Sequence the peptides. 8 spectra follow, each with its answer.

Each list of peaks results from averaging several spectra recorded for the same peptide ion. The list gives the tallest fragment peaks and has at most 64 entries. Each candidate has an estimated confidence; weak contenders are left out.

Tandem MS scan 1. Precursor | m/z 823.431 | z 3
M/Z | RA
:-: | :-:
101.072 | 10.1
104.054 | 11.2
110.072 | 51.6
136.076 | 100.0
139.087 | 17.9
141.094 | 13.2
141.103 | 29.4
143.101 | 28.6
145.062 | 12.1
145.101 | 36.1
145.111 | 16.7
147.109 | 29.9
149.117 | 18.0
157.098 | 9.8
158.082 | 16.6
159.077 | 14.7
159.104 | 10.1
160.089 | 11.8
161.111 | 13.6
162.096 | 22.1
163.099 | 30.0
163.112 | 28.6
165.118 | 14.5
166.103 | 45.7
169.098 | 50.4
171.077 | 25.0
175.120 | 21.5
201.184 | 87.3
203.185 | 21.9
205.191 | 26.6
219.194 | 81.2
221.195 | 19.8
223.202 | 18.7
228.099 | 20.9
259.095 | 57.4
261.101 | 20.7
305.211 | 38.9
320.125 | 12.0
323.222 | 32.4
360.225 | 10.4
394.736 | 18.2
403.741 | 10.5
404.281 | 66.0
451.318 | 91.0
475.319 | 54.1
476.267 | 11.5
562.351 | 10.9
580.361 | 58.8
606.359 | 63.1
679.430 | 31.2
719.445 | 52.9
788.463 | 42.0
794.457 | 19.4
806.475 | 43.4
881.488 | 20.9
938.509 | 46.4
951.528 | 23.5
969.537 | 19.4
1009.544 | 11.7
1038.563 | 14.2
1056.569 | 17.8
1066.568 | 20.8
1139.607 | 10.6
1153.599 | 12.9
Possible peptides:
1. [+304.2054]-VAMLSYSTGTSGAGSDVEK[+304.2054] (high)
Modifications: an iTRAQ 8-plex tag on the N-terminus and an iTRAQ 8-plex tag on K19 | Order not shown by the fragments: T8-T10
Peak labels: immonium M = 104.054 | immonium Y = 136.076 | int(SG) = 145.062 | int(TG) = 159.077 | cleaved tag = 305.211 | b1+ = 404.281 | y1+ = 451.318 | b2+ = 475.319 | y2-H2O+ = 562.351 | y2+ = 580.361 | b3+ = 606.359 | y3+ = 679.430 | b4+ = 719.445 | b5-H2O+ = 788.463 | y4+ = 794.457 | b5+ = 806.475 | y5+ = 881.488 | y6+ = 938.509 | b6-H2O+ = 951.528 | b6+ = 969.537 | y7+ = 1009.544 | b7-H2O+ = 1038.563 | b7+ = 1056.569 | y8+ = 1066.568 | b8-H2O+ = 1139.607 | y9+ = 1153.599

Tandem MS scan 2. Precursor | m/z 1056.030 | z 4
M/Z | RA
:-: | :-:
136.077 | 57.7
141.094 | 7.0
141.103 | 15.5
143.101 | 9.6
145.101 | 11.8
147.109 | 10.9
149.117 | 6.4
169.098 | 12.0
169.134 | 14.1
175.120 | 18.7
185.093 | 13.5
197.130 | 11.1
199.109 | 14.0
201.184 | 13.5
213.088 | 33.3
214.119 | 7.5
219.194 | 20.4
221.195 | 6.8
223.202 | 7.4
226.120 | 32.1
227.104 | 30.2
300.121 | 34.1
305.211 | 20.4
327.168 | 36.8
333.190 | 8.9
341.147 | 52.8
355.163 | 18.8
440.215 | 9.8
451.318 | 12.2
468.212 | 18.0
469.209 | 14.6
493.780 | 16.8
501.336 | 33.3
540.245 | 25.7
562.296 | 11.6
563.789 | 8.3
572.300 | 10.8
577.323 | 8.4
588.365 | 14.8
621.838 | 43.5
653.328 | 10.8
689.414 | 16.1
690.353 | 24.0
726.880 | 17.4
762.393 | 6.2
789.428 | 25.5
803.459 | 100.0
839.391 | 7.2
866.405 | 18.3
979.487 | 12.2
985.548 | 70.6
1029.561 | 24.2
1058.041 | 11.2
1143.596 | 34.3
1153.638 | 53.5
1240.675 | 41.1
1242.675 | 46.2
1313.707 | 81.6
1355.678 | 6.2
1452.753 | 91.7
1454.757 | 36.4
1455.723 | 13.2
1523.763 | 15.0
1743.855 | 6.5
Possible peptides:
1. [+304.2054]-PVSTNPENVAPQTPEQNAIADGYAPDSPAPVVQQTSAR (high)
Modifications: an iTRAQ 8-plex tag on the N-terminus | Order not shown by the fragments: P1-V2, P6-E7, P11-D21, G22-Y23, P28-A29, P30-V31, Q34-T35, S36-A37
Peak labels: immonium Y = 136.077 | int(AP-CO) = 141.103 | int(AP) = 169.098 | int(PV-CO) = 169.134 | y1+ = 175.120 | int(SP) = 185.093 | int(PV) = 197.130 | int(TP) = 199.109 | int(PD) = 213.088 | int(NV) = 214.119 | int(PQ) = 226.120 | int(PE) = 227.104 | int(PDS) = 300.121 | cleaved tag = 305.211 | int(PQT) = 327.168 | y3+ = 333.190 | int(NPE) = 341.147 | int(PEQ) = 355.163 | int(PENV) = 440.215 | int(PDSPA) = 468.212 | int(PEQN) = 469.209 | b2+ = 501.336 | int(PEQNA) = 540.245 | y5+ = 562.296 | y11++ = 577.323 | b3+ = 588.365 | int(PEQNAI) = 653.328 | b4+ = 689.414 | y6+ = 690.353 | y14++ = 726.880 | y15++ = 762.393 | y7+ = 789.428 | b5+ = 803.459 | y9+ = 985.548 | b7+ = 1029.561 | b8+ = 1143.596 | y11+ = 1153.638 | y12+ = 1240.675 | b9+ = 1242.675 | b10+ = 1313.707 | y13+ = 1355.678 | y14+ = 1452.753 | y15+ = 1523.763 | y17+ = 1743.855

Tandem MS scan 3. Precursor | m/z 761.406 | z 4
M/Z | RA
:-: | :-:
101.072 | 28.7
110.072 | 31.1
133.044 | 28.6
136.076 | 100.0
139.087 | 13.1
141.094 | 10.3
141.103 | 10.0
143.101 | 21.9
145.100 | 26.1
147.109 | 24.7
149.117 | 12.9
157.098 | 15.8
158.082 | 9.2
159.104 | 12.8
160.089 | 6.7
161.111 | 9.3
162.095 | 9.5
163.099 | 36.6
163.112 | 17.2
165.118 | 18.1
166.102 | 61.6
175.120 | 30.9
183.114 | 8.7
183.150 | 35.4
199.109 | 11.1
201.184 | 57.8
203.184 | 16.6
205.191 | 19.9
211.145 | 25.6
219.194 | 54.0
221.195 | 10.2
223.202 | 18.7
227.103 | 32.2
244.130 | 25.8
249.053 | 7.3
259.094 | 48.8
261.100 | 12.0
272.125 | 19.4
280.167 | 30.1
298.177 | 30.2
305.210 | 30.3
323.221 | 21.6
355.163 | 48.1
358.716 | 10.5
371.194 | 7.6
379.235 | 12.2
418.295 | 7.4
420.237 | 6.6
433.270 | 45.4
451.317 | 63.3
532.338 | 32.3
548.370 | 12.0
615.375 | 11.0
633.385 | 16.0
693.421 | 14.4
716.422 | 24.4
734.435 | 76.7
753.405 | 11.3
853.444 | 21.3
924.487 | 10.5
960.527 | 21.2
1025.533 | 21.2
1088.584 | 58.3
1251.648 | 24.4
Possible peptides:
1. [+304.2054]-QVTTPEQYPLSVN[+0.9840]GVVTAC[+57.0215]NQK[+304.2054] (high)
Modifications: an iTRAQ 8-plex tag on the N-terminus, deamidation on N13, carbamidomethylation on C19 and an iTRAQ 8-plex tag on K22 | Order not shown by the fragments: P5-E6, P9-V16, N20-Q21
Peak labels: immonium Q = 101.072 | immonium C(cam) = 133.044 | immonium Y = 136.076 | int(VN[+0.9840]G) = 272.125 | int(PLS-H2O) = 280.167 | int(PLS) = 298.177 | cleaved tag = 305.210 | int(PEQ) = 355.163 | int(VN[+0.9840]GV) = 371.194 | b1+ = 433.270 | y1+ = 451.317 | b2+ = 532.338 | b3-H2O+ = 615.375 | b3+ = 633.385 | y3+ = 693.421 | b4-H2O+ = 716.422 | b4+ = 734.435 | y4+ = 853.444 | y5+ = 924.487 | b6+ = 960.527 | y6+ = 1025.533 | b7+ = 1088.584 | b8+ = 1251.648

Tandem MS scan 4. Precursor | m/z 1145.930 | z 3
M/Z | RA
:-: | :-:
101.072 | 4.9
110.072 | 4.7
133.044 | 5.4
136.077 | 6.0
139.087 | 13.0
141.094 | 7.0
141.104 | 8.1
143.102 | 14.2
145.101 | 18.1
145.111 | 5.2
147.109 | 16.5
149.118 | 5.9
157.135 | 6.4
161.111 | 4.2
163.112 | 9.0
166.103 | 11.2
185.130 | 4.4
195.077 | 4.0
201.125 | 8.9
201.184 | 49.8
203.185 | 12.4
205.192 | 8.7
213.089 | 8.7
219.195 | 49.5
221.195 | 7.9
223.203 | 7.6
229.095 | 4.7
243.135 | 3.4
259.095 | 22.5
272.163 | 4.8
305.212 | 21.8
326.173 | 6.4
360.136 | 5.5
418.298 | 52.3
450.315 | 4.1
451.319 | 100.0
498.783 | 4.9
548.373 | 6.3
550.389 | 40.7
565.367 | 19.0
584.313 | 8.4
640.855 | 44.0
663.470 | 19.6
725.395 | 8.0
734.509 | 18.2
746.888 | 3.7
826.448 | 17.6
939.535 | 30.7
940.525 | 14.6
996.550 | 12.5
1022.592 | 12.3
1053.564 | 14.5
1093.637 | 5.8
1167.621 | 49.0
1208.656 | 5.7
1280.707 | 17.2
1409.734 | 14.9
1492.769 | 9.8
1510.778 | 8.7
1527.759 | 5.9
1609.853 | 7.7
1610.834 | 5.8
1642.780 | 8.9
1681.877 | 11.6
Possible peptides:
1. [+304.2054]-LFC[+57.0215]TLGGNIETVAIDGDFDAC[+57.0215]QALVK[+304.2054] (high)
Modifications: an iTRAQ 8-plex tag on the N-terminus, carbamidomethylation on C3, carbamidomethylation on C21 and an iTRAQ 8-plex tag on K26 | Order not shown by the fragments: A13-I14, G16-F18, C21-Q22
Peak labels: immonium Q = 101.072 | immonium C(cam) = 133.044 | int(AI-CO) = 157.135 | int(AI) = 185.130 | int(TV) = 201.125 | int(GGN) = 229.095 | int(IE) = 243.135 | int(TLG) = 272.163 | cleaved tag = 305.212 | int(AC[+57.0215]Q) = 360.136 | b1+ = 418.298 | y1+ = 451.319 | y2+ = 550.389 | b2+ = 565.367 | y3+ = 663.470 | b3+ = 725.395 | y4+ = 734.509 | b4+ = 826.448 | b5+ = 939.535 | b5+ isotope = 940.525 | b6+ = 996.550 | y6+ = 1022.592 | b7+ = 1053.564 | y7+ = 1093.637 | b8+ = 1167.621 | y8+ = 1208.656 | b9+ = 1280.707 | b10+ = 1409.734 | b11-H2O+ = 1492.769 | b11+ = 1510.778 | y11+ = 1527.759 | b12+ = 1609.853 | b12+ isotope = 1610.834 | y12+ = 1642.780

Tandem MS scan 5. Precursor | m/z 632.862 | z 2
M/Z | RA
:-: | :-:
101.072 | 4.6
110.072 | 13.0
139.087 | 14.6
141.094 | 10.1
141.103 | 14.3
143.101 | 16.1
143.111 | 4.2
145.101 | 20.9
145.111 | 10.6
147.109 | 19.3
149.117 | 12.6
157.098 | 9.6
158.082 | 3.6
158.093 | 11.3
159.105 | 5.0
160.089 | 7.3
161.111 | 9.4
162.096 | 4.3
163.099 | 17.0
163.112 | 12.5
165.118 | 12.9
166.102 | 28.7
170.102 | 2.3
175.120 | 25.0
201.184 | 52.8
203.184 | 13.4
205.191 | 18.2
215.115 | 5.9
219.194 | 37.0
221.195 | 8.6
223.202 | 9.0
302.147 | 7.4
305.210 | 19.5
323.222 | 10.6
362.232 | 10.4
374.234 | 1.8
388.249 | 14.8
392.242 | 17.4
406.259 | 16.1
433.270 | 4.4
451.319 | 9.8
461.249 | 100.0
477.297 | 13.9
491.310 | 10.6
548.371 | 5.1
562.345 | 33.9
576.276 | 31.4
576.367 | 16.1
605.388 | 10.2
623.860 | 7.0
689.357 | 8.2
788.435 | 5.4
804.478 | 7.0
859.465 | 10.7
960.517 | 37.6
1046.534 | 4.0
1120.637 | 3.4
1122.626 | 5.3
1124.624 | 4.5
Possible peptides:
1. [+304.2054]-TAVIN[+0.9840]AASGR (high)
Modifications: an iTRAQ 8-plex tag on the N-terminus and deamidation on N5 | Order not shown by the fragments: A6-G9
Peak labels: y1-NH3+ = 158.093 | y1+ = 175.120 | y2-NH3+ = 215.115 | y3-NH3+ = 302.147 | cleaved tag = 305.210 | b1+ = 406.259 | y5+ = 461.249 | b2+ = 477.297 | a3+ = 548.371 | y6+ = 576.276 | b3+ = 576.367 | precursor-H2O++ = 623.860 | y7+ = 689.357 | y8+ = 788.435 | b5+ = 804.478 | y9+ = 859.465

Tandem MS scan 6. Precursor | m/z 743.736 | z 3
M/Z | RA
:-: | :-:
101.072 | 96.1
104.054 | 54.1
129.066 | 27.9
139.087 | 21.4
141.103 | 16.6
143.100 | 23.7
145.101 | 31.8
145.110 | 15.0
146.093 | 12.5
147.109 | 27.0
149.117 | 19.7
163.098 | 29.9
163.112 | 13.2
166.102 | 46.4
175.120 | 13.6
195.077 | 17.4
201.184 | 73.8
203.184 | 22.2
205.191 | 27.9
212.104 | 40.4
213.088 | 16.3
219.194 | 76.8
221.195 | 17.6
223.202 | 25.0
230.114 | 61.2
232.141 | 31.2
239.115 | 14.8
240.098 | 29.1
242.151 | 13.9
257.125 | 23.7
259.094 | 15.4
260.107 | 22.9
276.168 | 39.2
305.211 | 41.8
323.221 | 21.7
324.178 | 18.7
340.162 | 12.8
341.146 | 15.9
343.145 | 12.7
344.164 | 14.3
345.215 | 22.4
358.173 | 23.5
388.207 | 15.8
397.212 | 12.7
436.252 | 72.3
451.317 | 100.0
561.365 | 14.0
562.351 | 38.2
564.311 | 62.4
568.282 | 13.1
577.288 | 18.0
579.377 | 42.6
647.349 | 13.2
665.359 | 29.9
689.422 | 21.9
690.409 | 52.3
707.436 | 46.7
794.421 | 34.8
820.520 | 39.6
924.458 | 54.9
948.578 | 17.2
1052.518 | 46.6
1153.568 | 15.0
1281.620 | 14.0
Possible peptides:
1. [+304.2054]-MQTQMQTQQIQQK[+304.2054] (high)
Modifications: an iTRAQ 8-plex tag on the N-terminus and an iTRAQ 8-plex tag on K13 | Order not shown by the fragments: Q4-M5
Peak labels: immonium Q = 101.072 | immonium M = 104.054 | cleaved tag = 305.211 | int(QTQ-H2O) = 340.162 | int(QTQ) = 358.173 | b1+ = 436.252 | y1+ = 451.317 | y2-H2O+ = 561.365 | y2-NH3+ = 562.351 | b2+ = 564.311 | y2+ = 579.377 | b3-H2O+ = 647.349 | b3+ = 665.359 | y3-H2O+ = 689.422 | y3-NH3+ = 690.409 | y3+ = 707.436 | y4+ = 820.520 | b5+ = 924.458 | y5+ = 948.578 | b6+ = 1052.518 | b7+ = 1153.568 | b8+ = 1281.620

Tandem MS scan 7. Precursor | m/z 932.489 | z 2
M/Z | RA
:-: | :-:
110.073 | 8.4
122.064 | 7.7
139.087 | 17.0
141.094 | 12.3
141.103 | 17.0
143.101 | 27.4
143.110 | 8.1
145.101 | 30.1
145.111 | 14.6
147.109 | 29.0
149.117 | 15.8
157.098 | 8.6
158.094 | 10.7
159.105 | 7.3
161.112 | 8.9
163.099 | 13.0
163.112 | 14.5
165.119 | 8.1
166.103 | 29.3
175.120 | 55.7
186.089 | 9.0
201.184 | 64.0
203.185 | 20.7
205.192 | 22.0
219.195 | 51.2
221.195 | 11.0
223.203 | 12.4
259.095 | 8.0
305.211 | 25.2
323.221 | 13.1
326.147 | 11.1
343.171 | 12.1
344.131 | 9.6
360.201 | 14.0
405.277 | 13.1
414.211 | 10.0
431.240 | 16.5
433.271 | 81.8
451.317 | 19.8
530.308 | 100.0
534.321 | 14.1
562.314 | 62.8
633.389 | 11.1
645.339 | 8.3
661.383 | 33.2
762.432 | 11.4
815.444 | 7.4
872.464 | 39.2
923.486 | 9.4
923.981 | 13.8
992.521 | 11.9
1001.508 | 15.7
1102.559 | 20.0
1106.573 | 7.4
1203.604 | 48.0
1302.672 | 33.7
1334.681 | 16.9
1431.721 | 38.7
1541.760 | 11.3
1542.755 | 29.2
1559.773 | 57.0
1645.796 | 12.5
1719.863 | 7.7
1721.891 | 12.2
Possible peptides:
1. [+304.2054]-QEVTTEGGLDVAGQR (high)
Modifications: an iTRAQ 8-plex tag on the N-terminus | Order not shown by the fragments: G13-Q14
Peak labels: y1-NH3+ = 158.094 | y1+ = 175.120 | int(GQ) = 186.089 | cleaved tag = 305.211 | y3-NH3+ = 343.171 | y3+ = 360.201 | a1+ = 405.277 | y4-NH3+ = 414.211 | y4+ = 431.240 | b1+ = 433.271 | y5+ = 530.308 | a2+ = 534.321 | b2+ = 562.314 | a3+ = 633.389 | y6+ = 645.339 | b3+ = 661.383 | b4+ = 762.432 | y8+ = 815.444 | y9+ = 872.464 | precursor-H2O++ = 923.486 | precursor-NH3++ = 923.981 | b6+ = 992.521 | y10+ = 1001.508 | y11+ = 1102.559 | b8+ = 1106.573 | y12+ = 1203.604 | y13+ = 1302.672 | b10+ = 1334.681 | y14+ = 1431.721

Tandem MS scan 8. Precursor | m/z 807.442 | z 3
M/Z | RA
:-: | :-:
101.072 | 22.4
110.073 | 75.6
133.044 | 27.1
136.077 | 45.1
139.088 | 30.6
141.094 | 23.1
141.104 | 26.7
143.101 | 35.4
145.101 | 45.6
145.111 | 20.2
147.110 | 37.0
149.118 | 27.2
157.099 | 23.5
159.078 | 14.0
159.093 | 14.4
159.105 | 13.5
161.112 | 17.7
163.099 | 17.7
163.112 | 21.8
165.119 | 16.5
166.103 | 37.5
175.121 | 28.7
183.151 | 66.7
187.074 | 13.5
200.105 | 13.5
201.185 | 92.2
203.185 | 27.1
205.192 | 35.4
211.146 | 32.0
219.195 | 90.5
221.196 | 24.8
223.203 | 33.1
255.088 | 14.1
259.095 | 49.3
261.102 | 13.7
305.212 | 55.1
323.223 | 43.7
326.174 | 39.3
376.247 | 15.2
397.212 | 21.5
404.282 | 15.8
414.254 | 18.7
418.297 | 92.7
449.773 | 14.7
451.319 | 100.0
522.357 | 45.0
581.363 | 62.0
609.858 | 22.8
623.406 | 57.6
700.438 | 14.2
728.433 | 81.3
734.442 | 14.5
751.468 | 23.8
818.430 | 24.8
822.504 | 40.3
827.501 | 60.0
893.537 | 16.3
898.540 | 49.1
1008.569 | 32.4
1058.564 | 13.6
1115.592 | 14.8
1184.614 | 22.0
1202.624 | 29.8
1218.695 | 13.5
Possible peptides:
1. [+304.2054]-IYFVAC[+57.0215]GSPLN[+0.9840]AAQTAK[+304.2054] (high)
Modifications: an iTRAQ 8-plex tag on the N-terminus, carbamidomethylation on C6, deamidation on N11 and an iTRAQ 8-plex tag on K17 | Order not shown by the fragments: P9-L10
Peak labels: immonium Q = 101.072 | immonium C(cam) = 133.044 | immonium Y = 136.077 | cleaved tag = 305.212 | int(PLN[+0.9840]) = 326.174 | int(PLN[+0.9840]A) = 397.212 | b1+ = 418.297 | y1+ = 451.319 | y2+ = 522.357 | b2+ = 581.363 | y9++ = 609.858 | y3+ = 623.406 | a3+ = 700.438 | b3+ = 728.433 | y4-NH3+ = 734.442 | y4+ = 751.468 | y5+ = 822.504 | b4+ = 827.501 | y6+ = 893.537 | b5+ = 898.540 | y7+ = 1008.569 | b6+ = 1058.564 | b7+ = 1115.592 | b8-H2O+ = 1184.614 | b8+ = 1202.624 | y9+ = 1218.695

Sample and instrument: Sample origin: Escherichia coli. Fragmentation = HCD.